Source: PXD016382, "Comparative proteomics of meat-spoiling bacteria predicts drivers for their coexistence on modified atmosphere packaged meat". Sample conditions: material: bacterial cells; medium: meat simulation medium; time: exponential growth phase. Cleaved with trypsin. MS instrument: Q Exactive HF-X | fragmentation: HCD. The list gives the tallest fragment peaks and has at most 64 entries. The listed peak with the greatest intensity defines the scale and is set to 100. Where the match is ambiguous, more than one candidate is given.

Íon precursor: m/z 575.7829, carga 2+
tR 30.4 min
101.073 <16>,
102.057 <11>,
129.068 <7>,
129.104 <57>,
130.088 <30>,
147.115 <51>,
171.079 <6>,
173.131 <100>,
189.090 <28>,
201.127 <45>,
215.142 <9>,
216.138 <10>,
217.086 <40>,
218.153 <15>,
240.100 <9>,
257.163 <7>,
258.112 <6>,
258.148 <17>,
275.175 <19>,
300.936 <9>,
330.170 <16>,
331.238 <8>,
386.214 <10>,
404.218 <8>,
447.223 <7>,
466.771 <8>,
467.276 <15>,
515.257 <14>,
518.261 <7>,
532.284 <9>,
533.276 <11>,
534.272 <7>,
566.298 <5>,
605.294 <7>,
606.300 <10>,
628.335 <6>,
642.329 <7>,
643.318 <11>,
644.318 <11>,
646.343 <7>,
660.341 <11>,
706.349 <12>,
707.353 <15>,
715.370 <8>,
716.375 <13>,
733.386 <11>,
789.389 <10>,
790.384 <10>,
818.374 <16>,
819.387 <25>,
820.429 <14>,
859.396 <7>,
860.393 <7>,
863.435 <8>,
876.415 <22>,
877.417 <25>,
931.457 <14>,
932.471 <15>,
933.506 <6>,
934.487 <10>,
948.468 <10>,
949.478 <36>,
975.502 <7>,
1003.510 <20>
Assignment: SEATQENIMK
Confidence: highly likely
Mods: none
Formula: C46H79N13O19S
Mass error: +15.3 ppm
Share of listed intensity explained: 15%
Precursor neutral mass: 1149.551 Da
Order not fixed by the main ion series: S1-E2, T4-M9
Fragment matches:
- 147.115: y1
- 217.086: b2
- 130.088: y1-NH3
- 189.090: a2
- 863.435: y7